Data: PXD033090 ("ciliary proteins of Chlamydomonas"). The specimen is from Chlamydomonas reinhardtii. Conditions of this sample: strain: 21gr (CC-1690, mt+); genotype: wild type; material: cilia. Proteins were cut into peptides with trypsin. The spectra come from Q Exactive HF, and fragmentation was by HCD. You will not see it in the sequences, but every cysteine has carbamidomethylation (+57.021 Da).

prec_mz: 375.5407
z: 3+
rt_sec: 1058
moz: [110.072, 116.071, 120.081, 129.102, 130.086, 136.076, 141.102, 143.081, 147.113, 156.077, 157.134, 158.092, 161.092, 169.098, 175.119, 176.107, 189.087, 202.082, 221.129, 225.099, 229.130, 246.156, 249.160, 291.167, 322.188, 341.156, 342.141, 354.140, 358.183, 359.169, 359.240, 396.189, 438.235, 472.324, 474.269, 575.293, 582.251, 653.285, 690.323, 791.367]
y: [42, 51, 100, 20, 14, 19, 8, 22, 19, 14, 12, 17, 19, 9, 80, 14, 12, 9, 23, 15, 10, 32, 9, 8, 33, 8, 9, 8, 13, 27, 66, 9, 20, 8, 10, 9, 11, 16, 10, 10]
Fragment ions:
  175.119 y1 +R
  246.156 y2 +A
  359.240 y3 +L
  472.324 y4 +I
  582.251 b5
  653.285 b6 +A
  158.092 y1-17
  229.130 y2-17
  354.140 int. SHE
  110.072 Imm-H
Possible sequences:
#1 LSHEDAILAR	almost certain
Calculated mass: 1123.5986 Da
Error: +1.5 ppm
Share of listed intensity explained: 34%
Backbone bonds with an ion: 5 of 9
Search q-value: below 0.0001
From protein: PF6 protein (CHLRE_10g434400v5, Q9ATK5)
Residues: 764-773
Measured neutral mass: 1123.600 Da
Apparently also in the isolation window: STFTDHFGSK (3+, m/z 376.18): y1 147.113, b2 189.087, y3 291.167, y4 438.235, y5 575.293, y6 690.323, y7 791.367